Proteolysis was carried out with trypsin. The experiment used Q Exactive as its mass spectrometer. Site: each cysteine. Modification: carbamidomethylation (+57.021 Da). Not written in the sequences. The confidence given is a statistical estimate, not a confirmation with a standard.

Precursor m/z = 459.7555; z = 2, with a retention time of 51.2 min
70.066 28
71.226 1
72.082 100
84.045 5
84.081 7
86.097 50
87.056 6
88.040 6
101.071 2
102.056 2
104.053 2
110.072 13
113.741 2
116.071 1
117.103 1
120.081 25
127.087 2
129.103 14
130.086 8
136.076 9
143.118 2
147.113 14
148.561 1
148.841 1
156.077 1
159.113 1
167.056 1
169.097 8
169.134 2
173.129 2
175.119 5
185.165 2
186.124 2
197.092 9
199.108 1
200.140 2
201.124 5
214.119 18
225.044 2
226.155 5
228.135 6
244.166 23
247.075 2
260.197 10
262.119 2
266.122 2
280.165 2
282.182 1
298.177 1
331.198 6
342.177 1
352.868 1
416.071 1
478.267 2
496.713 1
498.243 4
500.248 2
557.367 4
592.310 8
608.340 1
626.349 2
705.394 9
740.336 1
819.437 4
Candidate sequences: {"VNINFSPK": 0.99}
Chemical formula: C42H67N11O12 | Mass error: -0.7 ppm | Share of listed intensity explained: 75% | Backbone bonds with an ion: 7 of 7 | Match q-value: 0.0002 | Observed mass: 917.496 Da | Order not shown by the fragments: none
Assigned peaks: immonium V = 72.08, immonium L/I = 86.10, immonium P = 70.07, immonium F = 120.08, y_2 = 244.17, b_2 = 214.12, y_1-H2O = 129.10, y_1 = 147.11, y_6 = 705.39, b_2-NH3 = 197.09, y_1-NH3 = 130.09, y_5 = 592.31, immonium K-NH3 = 84.08, int NI = 228.14, y_3 = 331.20, immonium N = 87.06, y_2-H2O = 226.16, y_7 = 819.44, int NI-CO = 200.14, y_4 = 478.27, a_2 = 186.12, int NF = 262.12, int NIN = 342.18